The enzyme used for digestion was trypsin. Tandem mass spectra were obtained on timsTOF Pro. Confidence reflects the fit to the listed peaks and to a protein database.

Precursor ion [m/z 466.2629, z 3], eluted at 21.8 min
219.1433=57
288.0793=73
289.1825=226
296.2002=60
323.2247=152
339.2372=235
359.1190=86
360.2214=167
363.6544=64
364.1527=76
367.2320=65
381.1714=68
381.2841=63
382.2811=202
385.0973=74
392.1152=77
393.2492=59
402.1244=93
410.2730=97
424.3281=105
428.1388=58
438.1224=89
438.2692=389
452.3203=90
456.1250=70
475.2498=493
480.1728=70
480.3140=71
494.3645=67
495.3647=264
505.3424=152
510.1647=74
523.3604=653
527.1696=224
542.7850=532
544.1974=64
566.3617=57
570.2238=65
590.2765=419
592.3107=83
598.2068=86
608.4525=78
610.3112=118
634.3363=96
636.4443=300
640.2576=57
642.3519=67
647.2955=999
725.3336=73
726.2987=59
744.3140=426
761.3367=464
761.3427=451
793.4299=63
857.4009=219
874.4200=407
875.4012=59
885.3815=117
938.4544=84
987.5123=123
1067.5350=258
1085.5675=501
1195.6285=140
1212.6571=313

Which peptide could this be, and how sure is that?
LAKPILNGDDAAAK (99%)

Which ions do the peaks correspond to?
289.1825	y3
360.2214	y4
475.2498	y5
590.2765	y6
647.2955	y7
761.3427	y8
381.1714	y8++
874.4200	y9
987.5123	y10
542.7850	y11++
1212.6571	y12
642.3519	y13++
410.2730	b4
523.3604	b5
636.4443	b6
744.3140	y8-NH3
857.4009	y9-NH3
1067.5350	y11-NH3
1195.6285	y12-NH3
296.2002	b3-NH3
393.2492	b4-NH3
505.3424	b5-H2O
367.2320	b7-NH3++
382.2811	a4
495.3647	a5
288.0793	int GDD
339.2372	int KPI
359.1190	int GDDA
402.1244	int NGDD
438.2692	int PILN
452.3203	int KPIL